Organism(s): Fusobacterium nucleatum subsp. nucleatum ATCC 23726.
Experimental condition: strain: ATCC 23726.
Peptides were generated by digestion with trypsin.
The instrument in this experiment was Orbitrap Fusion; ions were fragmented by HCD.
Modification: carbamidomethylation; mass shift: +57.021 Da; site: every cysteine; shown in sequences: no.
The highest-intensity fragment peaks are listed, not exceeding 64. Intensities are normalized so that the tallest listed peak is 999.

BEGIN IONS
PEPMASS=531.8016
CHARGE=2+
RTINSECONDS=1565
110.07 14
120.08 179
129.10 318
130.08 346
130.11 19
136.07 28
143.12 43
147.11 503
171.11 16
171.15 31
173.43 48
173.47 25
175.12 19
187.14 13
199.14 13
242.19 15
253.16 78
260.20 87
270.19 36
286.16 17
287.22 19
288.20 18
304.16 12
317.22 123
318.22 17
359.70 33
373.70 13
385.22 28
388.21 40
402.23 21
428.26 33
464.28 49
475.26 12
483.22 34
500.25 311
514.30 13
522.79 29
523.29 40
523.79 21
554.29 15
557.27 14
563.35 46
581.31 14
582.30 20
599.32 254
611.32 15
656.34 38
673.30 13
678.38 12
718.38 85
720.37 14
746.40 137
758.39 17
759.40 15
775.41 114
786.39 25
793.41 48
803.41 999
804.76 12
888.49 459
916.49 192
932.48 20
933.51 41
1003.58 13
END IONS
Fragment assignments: 147.11 [y_1+ +K]; 260.20 [y_2+ +I]; 317.22 [y_3+ +G]; 464.28 [y_4+ +F]; 563.35 [y_5+ +V]; 678.38 [y_6+ +D]; 793.41 [y_7+ +D]; 475.26 [y_8++ +R]; 270.19 [b_2+ +IR]; 385.22 [b_3+ +D]; 500.25 [b_4+ +D]; 599.32 [b_5+ +V]; 373.70 [b_6++ +F]; 803.41 [b_7+ +G]; 916.49 [b_8+ +I]; 129.10 [y_1-H2O+]; 130.08 [y_1-NH3+]; 242.19 [y_2-H2O+]; 932.48 [y_8-NH3+]; 253.16 [b_2-NH3+]; 483.22 [b_4-NH3+]; 581.31 [b_5-H2O+]; 786.39 [b_7-NH3+]; 775.41 [a_7+]; 888.49 [a_8+]; 522.79 [precursor-H2O++]; 523.29 [precursor-NH3++]; 143.12 [int. GI-CO]; 171.11 [int. GI]; 304.16 [int. VFG]; 120.08 [immonium F]; 130.11 [y_1-H2O+ M+1]
Ranking:
* IRDDVFGIK | 99%
Modified residues: none | Chemical formula: C48H79N13O14 | Calculated mass: 1061.5869 Da | From protein: Glucose-1-phosphate adenylyltransferase, GlgD subunit (glgD, D5RDM0) | Residues: 259-267 | Organism: Fusobacterium nucleatum | Neutral mass: 1061.589 Da | Order not fixed by the main ion series: none